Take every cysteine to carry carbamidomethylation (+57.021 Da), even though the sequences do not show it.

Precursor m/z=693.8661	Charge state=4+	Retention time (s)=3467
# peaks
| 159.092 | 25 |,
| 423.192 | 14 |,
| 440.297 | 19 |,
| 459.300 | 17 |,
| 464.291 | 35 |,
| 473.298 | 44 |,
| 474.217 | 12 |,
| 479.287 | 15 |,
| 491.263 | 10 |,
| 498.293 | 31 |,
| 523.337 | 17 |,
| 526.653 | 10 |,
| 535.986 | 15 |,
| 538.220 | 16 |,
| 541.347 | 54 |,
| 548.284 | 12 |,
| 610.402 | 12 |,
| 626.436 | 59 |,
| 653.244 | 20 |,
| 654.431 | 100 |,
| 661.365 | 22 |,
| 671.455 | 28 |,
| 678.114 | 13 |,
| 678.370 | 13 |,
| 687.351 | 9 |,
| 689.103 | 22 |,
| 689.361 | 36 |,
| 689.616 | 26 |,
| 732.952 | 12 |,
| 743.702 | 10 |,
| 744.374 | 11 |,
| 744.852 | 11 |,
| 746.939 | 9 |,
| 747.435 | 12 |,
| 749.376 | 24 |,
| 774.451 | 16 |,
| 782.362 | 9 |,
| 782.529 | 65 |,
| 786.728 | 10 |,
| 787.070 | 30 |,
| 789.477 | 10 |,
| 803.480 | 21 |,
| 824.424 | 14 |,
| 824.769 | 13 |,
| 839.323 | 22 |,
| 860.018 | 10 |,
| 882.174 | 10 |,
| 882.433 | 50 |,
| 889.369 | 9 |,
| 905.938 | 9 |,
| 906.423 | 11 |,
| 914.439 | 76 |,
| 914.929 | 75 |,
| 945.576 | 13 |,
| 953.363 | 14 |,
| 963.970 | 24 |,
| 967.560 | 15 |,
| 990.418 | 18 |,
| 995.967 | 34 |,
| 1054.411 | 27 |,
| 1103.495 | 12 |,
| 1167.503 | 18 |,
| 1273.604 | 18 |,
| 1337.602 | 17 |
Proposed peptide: RGILTLKYPIE[Methyl]HGIITNWDDM[Oxidation]EK
P(correct): 0.80
Peak annotations:
654.431,b6
914.439,y15^2
782.529,b7
626.436,a6
541.347,b5
882.433,y15-64^2
473.298,b8^2
689.361,prec-18^4
464.291,b8-18^2
995.967,y16^2
498.293,b13^3
1054.411,y8
689.616,prec-17^4
159.092,imm W
963.970,y16-64^2
839.323,y6
661.365,int. PIE[Methyl]HGI
803.480,b14^2
653.244,y5
440.297,b4
990.418,y8-64
1167.503,y9
1273.604,y11-64
523.337,b5-18
1337.602,y11
538.220,y4
967.560,b17^2
535.986,b14^3
479.287,b12^3
953.363,y7
423.192,y3
945.576,b8
747.435,b13^2+i
1103.495,y9-64
474.217,y4-64
548.284,int. PIE[Methyl]HG
491.263,int. PIE[Methyl]H
860.018,b15^2
746.939,b13^2
889.369,y7-64

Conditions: The sample was sourced from Mus musculus. Sample details: material: tibialis anterior muscle (pooled); extract: diGly (K-ε-GG) ubiquitin remnant peptide enrichment. Protein digestion was performed with trypsin. These are HCD spectra acquired on Orbitrap Fusion Lumos.